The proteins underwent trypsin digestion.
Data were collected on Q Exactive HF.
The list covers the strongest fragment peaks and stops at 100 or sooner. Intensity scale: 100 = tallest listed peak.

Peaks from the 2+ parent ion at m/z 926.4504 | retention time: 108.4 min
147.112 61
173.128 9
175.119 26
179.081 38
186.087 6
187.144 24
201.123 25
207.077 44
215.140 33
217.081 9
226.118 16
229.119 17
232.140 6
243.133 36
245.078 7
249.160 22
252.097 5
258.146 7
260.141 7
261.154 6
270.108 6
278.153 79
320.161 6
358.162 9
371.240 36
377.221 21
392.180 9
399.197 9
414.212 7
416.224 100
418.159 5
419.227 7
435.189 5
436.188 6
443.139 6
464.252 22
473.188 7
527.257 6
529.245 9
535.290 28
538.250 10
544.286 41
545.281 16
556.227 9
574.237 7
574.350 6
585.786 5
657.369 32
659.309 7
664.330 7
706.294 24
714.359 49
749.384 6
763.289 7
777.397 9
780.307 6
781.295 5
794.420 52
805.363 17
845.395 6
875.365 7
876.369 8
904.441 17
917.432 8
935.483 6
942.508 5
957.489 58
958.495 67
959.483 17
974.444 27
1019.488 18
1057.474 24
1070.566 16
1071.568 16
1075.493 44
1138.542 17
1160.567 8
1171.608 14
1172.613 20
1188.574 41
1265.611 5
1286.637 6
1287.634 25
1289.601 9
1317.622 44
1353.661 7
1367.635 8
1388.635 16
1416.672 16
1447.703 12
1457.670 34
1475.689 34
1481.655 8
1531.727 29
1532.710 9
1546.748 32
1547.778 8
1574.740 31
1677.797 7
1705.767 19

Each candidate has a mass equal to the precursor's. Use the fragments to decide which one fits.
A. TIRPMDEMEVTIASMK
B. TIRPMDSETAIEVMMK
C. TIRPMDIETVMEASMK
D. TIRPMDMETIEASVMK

Final answer: D, TIRPMDMETIEASVMK. Matches among the b and y ions: 11 for A, 9 for B, 11 for C and 22 for D.

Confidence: 0.99
Ions assigned:
147.112	y1
278.153	y2
377.221	y3
464.252	y4
535.290	y5
664.330	y6
1138.542	y10
1481.655	y13
215.140	b2
371.240	b3
714.359	b6
845.395	b7
974.444	b8
1075.493	b9
538.250	b9^2
1188.574	b10
1317.622	b11
659.309	b11^2
1388.635	b12
1475.689	b13
1574.740	b14
1705.767	b15
260.141	y2-18
1057.474	b9-18
529.245	b9-18^2
585.786	b10-18^2
1457.670	b13-18
187.144	a2
1546.748	a14
1677.797	a15
917.432	p-18^2
258.146	int. ASV